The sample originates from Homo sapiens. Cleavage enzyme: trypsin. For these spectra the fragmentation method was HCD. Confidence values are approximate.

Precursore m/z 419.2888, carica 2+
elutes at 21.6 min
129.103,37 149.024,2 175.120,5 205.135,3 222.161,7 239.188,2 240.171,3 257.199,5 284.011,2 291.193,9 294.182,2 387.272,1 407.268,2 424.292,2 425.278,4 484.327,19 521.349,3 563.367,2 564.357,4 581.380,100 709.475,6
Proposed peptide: KKPPVIR
Reliability: 99%
Modifications: none | Precursor mass error: +4.1 ppm | Share of listed intensity explained: 72% | Source protein: L-dopachrome tautomerase (DCT, P40126) | Protein's organism: Homo sapiens | Residues whose order the peaks leave open: V5-I6
Peak annotations: 175.120: y1, 239.188: b2-H2O, 240.171: b2-NH3, 257.199: b2, 291.193: y5(2+), 294.182: int. PPV, 387.272: y3, 407.268: int. PPVI, 484.327: y4, 564.357: y5-NH3, 581.380: y5, 709.475: y6